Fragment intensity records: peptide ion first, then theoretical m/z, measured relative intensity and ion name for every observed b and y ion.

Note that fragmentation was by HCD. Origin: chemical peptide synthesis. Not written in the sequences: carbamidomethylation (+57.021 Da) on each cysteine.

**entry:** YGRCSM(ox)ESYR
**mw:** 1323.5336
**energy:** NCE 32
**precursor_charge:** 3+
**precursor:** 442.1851
Product m/z|rel_int|ion
175.1190|30|y1
213.1108|2|y3^2
269.1155|2|b4^2
312.6316|2|b5^2
338.1823|22|y2
377.1932|6|b3
425.2143|68|y3
552.7317|8|y8^2
554.2569|66|y4
581.2424|100|y9^2
624.2559|14|b5
701.2923|4|y5
771.2913|4|b6

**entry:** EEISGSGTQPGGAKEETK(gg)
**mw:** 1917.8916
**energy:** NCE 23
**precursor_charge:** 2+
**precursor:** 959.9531
Product m/z|rel_int|ion
259.0925|6|b2
261.1557|13|y1
362.2034|14|y2
372.1765|4|b3
459.2086|3|b4
491.2460|4|y3
603.2620|4|b6
620.2886|4|y4
660.2835|2|b7
730.8524|8|y14^2
748.3835|7|y5
761.3312|5|b8
774.3685|30|y15^2
819.4207|2|y6
830.9105|21|y16^2
876.4421|4|y7
889.3898|30|b9
895.4318|3|y17^2
933.4636|5|y8
1030.5164|100|y9
1043.4640|2|b11
1158.5750|6|y10
1171.5226|3|b13
1259.6227|3|y11
1299.6176|3|b14
1316.6440|9|y12
1403.6761|4|y13
1428.6602|4|b15
1460.6976|8|y14
1547.7296|6|y15
1557.7028|7|b16
1658.7504|6|b17

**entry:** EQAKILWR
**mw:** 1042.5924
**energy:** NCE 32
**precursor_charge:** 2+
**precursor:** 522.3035
Product m/z|rel_int|ion
175.1190|37|y1
258.1085|28|b2
294.1868|3|y4^2
329.1456|7|b3
358.2343|11|y5^2
361.1983|34|y2
393.7529|12|y6^2
457.7822|9|y7^2
474.2823|86|y3
570.3246|6|b5
587.3664|100|y4
715.4614|50|y5
786.4985|91|y6

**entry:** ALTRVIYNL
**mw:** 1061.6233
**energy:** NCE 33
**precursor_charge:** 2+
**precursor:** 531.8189
Product m/z|rel_int|ion
132.1019|38|y1
185.1284|20|b2
221.6423|1|b4^2
246.1448|37|y2
271.1765|5|b5^2
286.1761|2|b3
327.7185|4|b6^2
409.2082|6|y3
442.2773|27|b4
541.3456|43|b5
654.4297|100|b6
777.4617|3|y6
817.4930|67|b7
878.5094|28|y7
931.5359|47|b8
991.5935|1|y8

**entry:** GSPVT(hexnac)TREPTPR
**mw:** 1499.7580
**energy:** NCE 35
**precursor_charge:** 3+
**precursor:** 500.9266
Product m/z|rel_int|ion
145.0608|24|b2
175.1190|39|y1
242.1135|6|b3
272.1717|27|y2
341.1819|7|b4
470.2722|100|y4
580.7990|35|y8^2
599.3148|10|y5
630.3331|11|y9^2
678.8595|80|y10^2
755.4158|8|y6

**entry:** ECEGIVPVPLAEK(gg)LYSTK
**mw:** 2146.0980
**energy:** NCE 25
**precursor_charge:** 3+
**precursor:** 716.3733
Product m/z|rel_int|ion
147.1128|2|y1
248.1605|2|y2
290.0805|12|b2
335.1925|6|y3
419.1231|4|b3
476.1446|3|b4
491.7638|1|y7^2
498.2558|5|y4
527.2824|4|y8^2
589.2286|8|b5
611.3399|4|y5
632.3508|100|y10^2
681.8850|3|y11^2
688.2971|17|b6
730.4114|75|y12^2
779.9456|67|y13^2
785.3498|3|b7
836.4876|3|y14^2
853.4778|3|y6
864.9984|13|y15^2
884.4182|9|b8
929.5197|12|y16^2
982.5204|5|y7
1053.5575|7|y8
1166.6416|2|y9
1263.6943|22|y10
1362.7627|1|y11
1459.8156|7|y12

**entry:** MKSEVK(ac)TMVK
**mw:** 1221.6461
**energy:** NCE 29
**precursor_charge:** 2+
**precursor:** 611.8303
Product m/z|rel_int|ion
147.1128|10|y1
246.1812|4|y2
260.1427|23|b2
347.1747|5|b3
377.2217|4|y3
476.2173|2|b4
478.2694|9|y4
546.3101|31|y9^2
575.2858|2|b5
648.3749|12|y5
745.3913|2|b6
747.4433|11|y6
846.4390|4|b7
876.4859|13|y7
963.5179|100|y8
977.4794|5|b8
1076.5479|5|b9
1091.6129|7|y9

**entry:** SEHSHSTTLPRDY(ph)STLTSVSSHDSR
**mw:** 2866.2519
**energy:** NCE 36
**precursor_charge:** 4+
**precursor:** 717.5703
Product m/z|rel_int|ion
175.1190|13|y1
217.0819|6|b2
257.6221|18|y4^2
262.1510|68|y2
301.1381|11|y5^2
344.6541|15|y6^2
354.1408|21|b3
377.1779|15|y3
394.1883|6|y7^2
437.7043|7|y8^2
441.1729|14|b4
488.2281|4|y9^2
514.2368|21|y4
531.2227|5|b13^3
578.2318|7|b5
601.2689|28|y5
665.2638|5|b6
674.8157|7|b12^2
688.3009|100|y6
787.3693|20|y7
796.3305|5|b13^2
867.3591|8|b8
874.4013|39|y8
890.3703|14|b15^2
944.4153|4|y16^2
946.9124|6|b16^2
975.4490|22|y9
980.4432|6|b9

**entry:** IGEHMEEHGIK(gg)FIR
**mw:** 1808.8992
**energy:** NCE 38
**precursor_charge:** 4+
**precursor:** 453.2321
Product m/z|rel_int|ion
171.1128|11|b2
175.1190|79|y1
218.1394|1|y3^2
288.2030|28|y2
300.1554|2|b3
339.2083|6|y4^2
395.7503|5|y5^2
424.2610|4|y6^2
435.2714|74|y3
437.2143|5|b4
482.2031|5|b8^2
492.7905|42|y7^2
504.2576|30|y11^3
510.7138|9|b9^2
547.2719|16|y12^3
557.3118|9|y8^2
566.2790|9|y13^3
568.2548|2|b5
621.8331|10|y9^2
677.4093|79|y4
687.3533|26|y10^2
697.2974|7|b6
755.8828|9|y11^2
790.4934|60|y5
826.3400|3|b7
847.5148|100|y6
984.5737|11|y7
1020.4203|3|b9
1113.6163|8|y8
1242.6589|8|y9
1373.6995|3|y10

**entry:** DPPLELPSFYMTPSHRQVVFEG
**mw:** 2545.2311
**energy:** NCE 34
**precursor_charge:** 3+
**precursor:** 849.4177
Product m/z|rel_int|ion
104.0514|10|immonium M
205.0819|6|y2
213.0870|100|b2
310.1397|75|b3
352.1503|13|y3
423.2238|26|b4
451.2187|3|y4
552.2664|31|b5
578.2989|14|y10^2
628.8228|3|y11^2
665.3505|38|b6
762.4033|5|b7
775.8746|4|y13^2
834.4468|14|y7
849.4352|54|b8
892.9249|10|y15^2
941.4512|55|y16^2
971.5057|10|y8
996.5037|5|b9
997.9933|18|y17^2
998.9829|7|b17^2
1058.5377|14|y9
1062.5145|11|y18^2
1119.0566|7|y19^2
1155.5906|79|y10
1159.5670|4|b10
1167.5830|21|y20^2
1256.6382|21|y11
1387.6787|16|y12

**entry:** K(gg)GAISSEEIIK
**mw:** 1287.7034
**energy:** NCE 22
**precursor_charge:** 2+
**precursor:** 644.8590
Product m/z|rel_int|ion
147.1128|28|y1
260.1969|16|y2
300.1666|25|b2
371.2037|47|b3
484.2878|70|b4
502.3235|7|y4
515.2642|8|b9^2
571.3198|12|b5
718.3981|26|y6
787.3945|9|b7
805.4302|100|y7
916.4371|18|b8
918.5142|58|y8
989.5513|48|y9
1029.5211|35|b9
1046.5729|29|y10
1142.6052|29|b10

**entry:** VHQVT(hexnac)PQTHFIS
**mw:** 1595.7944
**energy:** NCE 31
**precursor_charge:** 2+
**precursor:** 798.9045
Product m/z|rel_int|ion
110.0706|7|immonium H
237.1346|100|b2
365.1932|56|b3
366.2024|4|y3
464.2616|6|b4
503.2613|7|y4
829.4203|47|y7